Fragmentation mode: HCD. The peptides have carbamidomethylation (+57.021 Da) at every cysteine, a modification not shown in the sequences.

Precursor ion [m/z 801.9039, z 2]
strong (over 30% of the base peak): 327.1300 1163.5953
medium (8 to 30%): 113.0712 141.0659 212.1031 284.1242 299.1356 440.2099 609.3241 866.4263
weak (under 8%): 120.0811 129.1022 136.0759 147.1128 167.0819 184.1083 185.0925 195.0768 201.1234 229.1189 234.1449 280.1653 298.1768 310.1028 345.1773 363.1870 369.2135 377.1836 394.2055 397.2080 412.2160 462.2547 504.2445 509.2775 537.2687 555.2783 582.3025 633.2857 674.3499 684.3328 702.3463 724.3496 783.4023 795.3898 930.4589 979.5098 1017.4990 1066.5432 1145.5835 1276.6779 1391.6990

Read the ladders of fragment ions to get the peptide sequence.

The precursor at m/z 801.9039, charge 2+, has a neutral mass of 1601.793 Da.

The y-ion series, read from the C-terminus, with a start of 19.018 (water plus a proton):
y1 147.1128: +128.0950 = K
y2 234.1449: +87.0321 = S
y3 363.1870: +129.0421 = E
y4 462.2547: +99.0677 = V
y5 609.3241: +147.0694 = F
y6 724.3496: +115.0255 = D
y7 795.3898: +71.0402 = A
y8 866.4263: +71.0365 = A
y9 979.5098: +113.0835 = L/I
y10 1066.5432: +87.0334 = S
y11 1163.5953: +97.0521 = P
y12 1276.6779: +113.0826 = L/I
y13 1391.6990: +115.0211 = D
Last y -> MH+ (whole peptide): 211.10 = a gap consistent with N + P

b series from the N-terminal end, starting value H+ (1.007):
b1 141.0659: +140.0586 = P with the terminal +43.01
b2 212.1031: +71.0372 = A
b3 327.1300: +115.0269 = D
b4 440.2099: +113.0799 = L/I
b5 537.2687: +97.0588 = P

Peptide match [Carbamyl]-PADLPSLAADFVESK; calc. mass 1601.794 Da. The mass differences alone cannot distinguish L from I.

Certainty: 99%
Peak labels: 147.11 (y(1)) | 234.14 (y(2)) | 363.19 (y(3)) | 462.25 (y(4)) | 609.32 (y(5)) | 724.35 (y(6)) | 795.39 (y(7)) | 866.43 (y(8)) | 979.51 (y(9)) | 1066.54 (y(10)) | 1163.60 (y(11)) | 582.30 (y(11)++) | 1276.68 (y(12)) | 1391.70 (y(13)) | 141.07 (b(1)) | 212.10 (b(2)) | 327.13 (b(3)) | 440.21 (b(4)) | 537.27 (b(5)) | 129.10 (y(1)-H2O) | 345.18 (y(3)-H2O) | 1145.58 (y(11)-H2O) | 113.07 (a(1)) | 184.11 (a(2)) | 299.14 (a(3)) | 412.22 (a(4)) | 167.08 (internal-PS-H2O) | 185.09 (internal-PS) | 201.12 (internal-SL) | 229.12 (internal-DL) | 280.17 (internal-LPS-H2O) | 298.18 (internal-LPS) | 369.21 (internal-PSLA) | 397.21 (internal-ADLP) | 555.28 (internal-PSLAAD) | 120.08 (imm F)